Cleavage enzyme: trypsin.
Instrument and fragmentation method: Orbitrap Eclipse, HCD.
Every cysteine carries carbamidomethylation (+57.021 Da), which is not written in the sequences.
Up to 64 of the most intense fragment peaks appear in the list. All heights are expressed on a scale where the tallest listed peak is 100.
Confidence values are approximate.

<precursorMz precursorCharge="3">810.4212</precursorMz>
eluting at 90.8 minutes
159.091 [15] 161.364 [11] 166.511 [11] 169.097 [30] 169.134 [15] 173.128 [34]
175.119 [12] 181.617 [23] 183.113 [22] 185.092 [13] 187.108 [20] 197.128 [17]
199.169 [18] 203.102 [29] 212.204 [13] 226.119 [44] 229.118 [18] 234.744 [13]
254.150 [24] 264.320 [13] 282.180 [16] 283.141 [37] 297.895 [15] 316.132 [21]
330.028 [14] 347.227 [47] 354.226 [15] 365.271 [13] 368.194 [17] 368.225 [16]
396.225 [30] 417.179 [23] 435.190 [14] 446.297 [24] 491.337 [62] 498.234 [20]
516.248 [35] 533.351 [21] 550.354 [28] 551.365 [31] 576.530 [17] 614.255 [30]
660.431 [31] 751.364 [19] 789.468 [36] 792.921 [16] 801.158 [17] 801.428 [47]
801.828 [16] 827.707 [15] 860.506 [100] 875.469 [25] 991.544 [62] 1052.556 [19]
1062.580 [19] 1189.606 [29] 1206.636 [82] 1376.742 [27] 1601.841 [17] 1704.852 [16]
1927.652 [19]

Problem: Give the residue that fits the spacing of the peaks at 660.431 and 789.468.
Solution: Observed difference: 129.037. Matching residue: glutamate (E). Residue mass: 129.043.

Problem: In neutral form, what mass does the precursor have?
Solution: 2428.242 Da, calculated as (m/z − 1.00728) × 3.

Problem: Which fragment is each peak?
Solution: y3 +SIK 347.23 | y4 +V 446.30 | y6 +TL 660.43 | y7 +E 789.47 | y8 +A 860.51 | y9 +M 991.54 | y11 +SQ 1206.64 | y13 +GI 1376.74 | y15 +PQ 1601.84 | y15++ 801.43 | b2 +TT 203.10 | b4 +MT 435.19 | y11-NH3 1189.61 | y15-NH3++ 792.92 | b2-H2O 185.09 | b3-H2O 316.13 | b4-H2O 417.18 | b5-H2O 516.25 | internal-VS-H2O 169.10 | internal-VS 187.11 | internal-PQ 226.12 | internal-PQG 283.14 | internal-PQGI 396.23

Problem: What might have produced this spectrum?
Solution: {"TTMTVFFPQGISQMAETLVSIK": "99%"}

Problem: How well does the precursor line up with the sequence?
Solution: m/z (calc) = 810.4200; error = +1.5 ppm.

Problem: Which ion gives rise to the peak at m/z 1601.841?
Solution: Ion y15 is the peak at m/z 1601.841: the last 15 residues (PQGISQMAETLVSIK), charge 1+.